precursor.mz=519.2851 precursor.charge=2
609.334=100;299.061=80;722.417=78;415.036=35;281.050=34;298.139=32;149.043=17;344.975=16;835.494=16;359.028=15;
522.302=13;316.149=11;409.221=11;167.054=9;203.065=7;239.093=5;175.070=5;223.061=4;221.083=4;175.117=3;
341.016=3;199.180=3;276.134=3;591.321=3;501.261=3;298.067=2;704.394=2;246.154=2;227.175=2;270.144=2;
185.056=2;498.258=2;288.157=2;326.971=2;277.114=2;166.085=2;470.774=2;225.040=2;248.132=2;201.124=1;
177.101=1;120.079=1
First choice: DSLLSLYAR - firm, 99%
Mods: none
Formula: C46H76N12O15
Precursor mass error: +0.3 ppm
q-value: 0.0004
Neutral mass: 1036.556 Da
Annotation: a2 = 175.070, y1 = 175.117, b2-H2O = 185.056, int(LL-CO) = 199.180, int(SL) = 201.124, b2 = 203.065, int(LL) = 227.175, y2 = 246.154, a3 = 288.157, b3-H2O = 298.139, b3 = 316.149, y3 = 409.221, b5-H2O = 498.258, y4 = 522.302, y5-H2O = 591.321, y5 = 609.334, y6-H2O = 704.394, y6 = 722.417, y7 = 835.494

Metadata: The sample was taken from Drosophila melanogaster. Sample conditions: strain: S2 cells; material: nuclear extract; extract: immunoprecipitation eluate. Proteolytic enzyme: trypsin. Instrument used: Orbitrap Fusion Lumos.